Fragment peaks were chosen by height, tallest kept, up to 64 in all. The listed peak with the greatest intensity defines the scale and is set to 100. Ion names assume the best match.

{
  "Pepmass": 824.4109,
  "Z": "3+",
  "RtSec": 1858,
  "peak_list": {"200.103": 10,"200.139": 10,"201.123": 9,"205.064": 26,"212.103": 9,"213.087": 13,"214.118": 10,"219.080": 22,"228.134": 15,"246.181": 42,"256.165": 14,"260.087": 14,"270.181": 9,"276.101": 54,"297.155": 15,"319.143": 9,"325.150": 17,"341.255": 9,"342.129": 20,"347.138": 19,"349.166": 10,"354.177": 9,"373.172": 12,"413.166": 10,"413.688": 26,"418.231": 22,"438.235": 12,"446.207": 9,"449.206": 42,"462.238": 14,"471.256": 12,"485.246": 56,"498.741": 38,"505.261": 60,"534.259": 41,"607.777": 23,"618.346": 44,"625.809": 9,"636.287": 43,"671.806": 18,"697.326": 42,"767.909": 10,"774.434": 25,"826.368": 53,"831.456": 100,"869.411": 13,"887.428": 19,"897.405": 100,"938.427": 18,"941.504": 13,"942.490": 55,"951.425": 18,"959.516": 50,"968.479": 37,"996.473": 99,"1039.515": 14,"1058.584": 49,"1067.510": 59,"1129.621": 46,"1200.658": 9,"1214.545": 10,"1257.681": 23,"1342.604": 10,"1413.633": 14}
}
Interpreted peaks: 831.456 y9, 897.405 b8, 996.473 b9, 505.261 y5, 1067.510 b10, 485.246 b4, 942.490 y10-NH3, 276.101 internal AM[Oxidation]G, 826.368 b7, 959.516 y10, 1058.584 y11, 1129.621 y12, 618.346 y6, 636.287 b12++, 246.181 y2, 449.206 b8++, 697.326 b6, 534.259 b10++, 498.741 b9++, 968.479 a9, 413.688 b7++, 205.064 internal M[Oxidation]G, 774.434 y8, 607.777 b11++, 1257.681 y14, 418.231 y4, 219.080 internal AM[Oxidation], 342.129 internal PDE, 347.138 internal AM[Oxidation]GA, 671.806 b13++, 228.134 internal VQ, 1039.515 a10, 260.087 internal SGD, 1413.633 b14, 869.411 a8, 941.504 y10-H2O, 213.087 internal PD, 471.256 y10-H2O++, 373.172 internal LSGD, 200.139 internal VQ-CO, 349.166 b6++, 200.103 internal GAA, 413.166 internal PDEA, 214.118 internal VN, 1342.604 b13, 1214.545 b11, 212.103 internal NP, 201.123 internal LS, 354.177 b3-NH3, 270.181 internal GVL, 1200.658 y13
Best candidate: RDVNPDEAVAM[Oxidation]GAAVQGGVLSGDVK
Estimated confidence: near certain, 99%
Mods: oxidation on M11
Formula: C102H171N31O38S
Explained intensity: 90%
Bond coverage: 17 of 24
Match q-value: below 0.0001
Protein: Chaperone protein DnaK (dnaK, B6EKA1)
Protein positions: 362-386
Precursor neutral mass: 2470.211 Da

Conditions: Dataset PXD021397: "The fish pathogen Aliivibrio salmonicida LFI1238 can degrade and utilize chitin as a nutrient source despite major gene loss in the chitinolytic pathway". The analysed material came from Aliivibrio salmonicida LFI1238. Sample conditions: strain: LFI1238; medium: minimal medium with 1% beta-chitin as sole carbon source; time: mid-exponential phase. The digesting enzyme was trypsin. Mass spectrometer Q Exactive, fragmentation HCD.